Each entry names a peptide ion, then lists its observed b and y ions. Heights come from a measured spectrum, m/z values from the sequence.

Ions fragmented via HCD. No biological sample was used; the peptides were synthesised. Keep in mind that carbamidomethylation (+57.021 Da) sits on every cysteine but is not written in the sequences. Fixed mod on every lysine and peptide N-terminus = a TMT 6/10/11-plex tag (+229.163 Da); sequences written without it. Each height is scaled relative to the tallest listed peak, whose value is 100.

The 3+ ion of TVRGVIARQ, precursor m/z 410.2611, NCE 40
147.076 (31) = y1
293.697 (40) = b3++
303.178 (8) = y2
322.208 (15) = b4++
331.218 (100) = b1
371.742 (48) = b5++
374.215 (49) = y3
428.284 (68) = b6++
430.286 (48) = b2
463.803 (62) = b7++
487.299 (69) = y4
586.367 (22) = y5
643.389 (44) = y6
742.477 (8) = b5
855.561 (7) = b6

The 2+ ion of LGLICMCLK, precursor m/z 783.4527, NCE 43
343.254 (54) = b1
376.276 (67) = y1
400.276 (99) = b2
489.360 (26) = y2
513.360 (100) = b3
626.444 (36) = b4
649.390 (27) = y3
780.431 (16) = y4
786.474 (23) = b5
917.515 (7) = b6
940.462 (22) = y5
1053.546 (9) = y6
1077.546 (7) = b7
1166.630 (2) = y7
1190.630 (2) = b8
1223.651 (8) = y8

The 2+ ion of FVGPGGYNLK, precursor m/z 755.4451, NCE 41
376.276 (47) = y1
377.239 (100) = b1
476.307 (35) = b2
489.360 (21) = y2
533.328 (25) = b3
603.403 (18) = y3
687.403 (5) = b5
744.424 (10) = b6
766.466 (5) = y4
823.488 (8) = y5
880.509 (8) = y6
907.488 (5) = b7
977.562 (16) = y7
1021.530 (10) = b8
1034.583 (19) = y8
1133.652 (6) = y9
1134.615 (5) = b9

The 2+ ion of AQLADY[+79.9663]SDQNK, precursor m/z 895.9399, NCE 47
301.207 (99) = b1
376.276 (34) = y1
429.266 (100) = b2
490.319 (13) = y2
542.350 (30) = b3
613.387 (13) = b4
618.377 (16) = y3
728.414 (34) = b5
733.404 (5) = y4
820.436 (4) = y5

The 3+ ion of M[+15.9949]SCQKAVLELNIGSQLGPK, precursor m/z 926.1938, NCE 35
237.168 (3) = y2++
376.276 (39) = y1
377.206 (3) = b1
473.328 (61) = y2
530.350 (100) = y3
555.296 (6) = b5++
590.815 (14) = b6++
640.349 (27) = b7++
643.434 (42) = y4
696.891 (14) = b8++
761.412 (46) = b9++
771.493 (13) = y5
817.954 (22) = b10++
858.525 (23) = y6
874.976 (46) = b11++
915.546 (75) = y7
931.518 (10) = b12++
960.028 (4) = b13++
1003.544 (8) = b14++
1028.630 (19) = y8
1067.574 (7) = b15++
1109.585 (5) = b5
1142.673 (25) = y9
1157.172 (5) = y17++
1180.622 (4) = b6
1200.688 (5) = y18++
1255.757 (12) = y10
1384.800 (10) = y11
1497.884 (9) = y12
1667.989 (3) = y14

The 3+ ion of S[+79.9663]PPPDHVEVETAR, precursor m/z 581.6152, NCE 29
175.119 (12) = y1
246.156 (2) = y2
347.204 (11) = y3
397.169 (97) = b1
470.710 (99) = b6++
476.246 (14) = y4
494.221 (3) = b2
520.244 (24) = b7++
528.259 (2) = y9++
575.315 (40) = y5
576.786 (12) = y10++
584.766 (26) = b8++
591.274 (5) = b3
625.312 (39) = y11++
634.300 (5) = b9++
673.839 (90) = y12++
698.821 (4) = b10++
704.357 (100) = y6
749.345 (1) = b11++
940.485 (7) = y8
1055.512 (3) = y9
1152.564 (5) = y10
1249.617 (2) = y11

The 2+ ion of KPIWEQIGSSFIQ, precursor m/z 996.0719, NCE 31
147.076 (34) = y1
260.160 (40) = y2
407.229 (7) = y3
494.261 (3) = y4
587.428 (77) = b1
620.876 (100) = b6++
638.314 (4) = y6
677.418 (83) = b7++
684.481 (1) = b2
705.929 (56) = b8++
749.445 (74) = b9++
751.398 (6) = y7
792.961 (94) = b10++
797.565 (19) = b3
866.495 (59) = b11++
879.457 (1) = y8
923.037 (43) = b12++
983.644 (9) = b4
1112.687 (16) = b5
1240.745 (23) = b6
1353.829 (14) = b7
1404.716 (1) = y12
1410.851 (6) = b8
1497.883 (4) = b9
1584.915 (4) = b10
1731.983 (3) = b11

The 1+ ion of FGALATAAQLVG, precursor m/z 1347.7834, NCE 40
377.239 (23) = b1
434.260 (48) = b2
505.297 (100) = b3
618.381 (64) = b4
689.418 (46) = b5
790.466 (29) = b6
843.493 (7) = y9
861.503 (15) = b7
932.540 (10) = b8
1060.599 (3) = b9

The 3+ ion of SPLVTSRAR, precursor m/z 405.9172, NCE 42
175.119 (52) = y1
246.156 (13) = y2
317.202 (100) = b1
345.206 (9) = y6++
401.748 (5) = y7++
450.275 (22) = y8++
489.289 (6) = y4
527.339 (50) = b3
590.337 (11) = y5
626.407 (5) = b4
689.405 (9) = y6
802.489 (5) = y7

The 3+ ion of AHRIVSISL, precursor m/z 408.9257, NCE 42
110.071 (18) = immonium H
132.102 (100) = y1
219.134 (40) = y2
219.637 (6) = b2++
297.687 (100) = b3++
301.207 (18) = b1
332.218 (9) = y3
354.229 (25) = b4++
403.764 (31) = b5++
438.266 (67) = b2
447.280 (58) = b6++
503.822 (5) = b7++
594.367 (7) = b3
806.520 (3) = b5
893.552 (9) = b6